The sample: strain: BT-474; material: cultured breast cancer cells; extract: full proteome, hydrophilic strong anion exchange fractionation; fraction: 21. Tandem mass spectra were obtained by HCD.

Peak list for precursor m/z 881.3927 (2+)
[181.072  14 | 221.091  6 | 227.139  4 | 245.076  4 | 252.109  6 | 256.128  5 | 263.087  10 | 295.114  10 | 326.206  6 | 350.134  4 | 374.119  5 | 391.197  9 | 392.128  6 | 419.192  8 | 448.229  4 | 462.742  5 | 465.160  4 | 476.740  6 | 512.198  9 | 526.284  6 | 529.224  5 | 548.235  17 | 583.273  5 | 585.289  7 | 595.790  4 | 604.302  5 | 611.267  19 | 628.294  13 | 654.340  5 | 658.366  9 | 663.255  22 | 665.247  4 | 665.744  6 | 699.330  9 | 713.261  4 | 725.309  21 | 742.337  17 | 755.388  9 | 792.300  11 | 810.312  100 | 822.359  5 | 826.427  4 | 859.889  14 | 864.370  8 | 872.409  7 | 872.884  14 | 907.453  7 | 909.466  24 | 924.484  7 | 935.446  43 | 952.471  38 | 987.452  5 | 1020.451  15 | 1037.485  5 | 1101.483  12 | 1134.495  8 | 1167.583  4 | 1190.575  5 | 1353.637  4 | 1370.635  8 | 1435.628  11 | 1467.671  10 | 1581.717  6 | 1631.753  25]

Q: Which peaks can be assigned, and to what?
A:
263.087,y2 +DE
392.128,y3 +E
713.261,y6 +TGY
810.312,y7 +P
1020.451,y9 +PL
1134.495,y10 +N
1467.671,y13 +PHV
1581.717,y14 +N
181.072,b1 +(carb)-H
295.114,b2 +N
529.224,b4 +PH
628.294,b5 +V
742.337,b6 +N
952.471,b8 +PL
476.740,b8²⁺
604.302,b11²⁺ +PTG
245.076,y2-H2O
374.119,y3-H2O
792.300,y7-H2O
512.198,b4-NH3
611.267,b5-NH3
725.309,b6-NH3
822.359,b7-NH3
935.446,b8-NH3
1190.575,b11-NH3
595.790,b11-NH3²⁺
1353.637,b12-NH3
924.484,a8
872.884,p-NH3²⁺
221.091,int. GY
256.128,int. PTG
350.134,int. GYE
419.192,int. PTGY
448.229,int. NPHV
465.160,int. GYED
548.235,int. PTGYE
658.366,int. PHVNPL

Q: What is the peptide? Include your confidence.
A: (carb)-HNPHVNPLPTGYEDE
Estimated confidence: very strong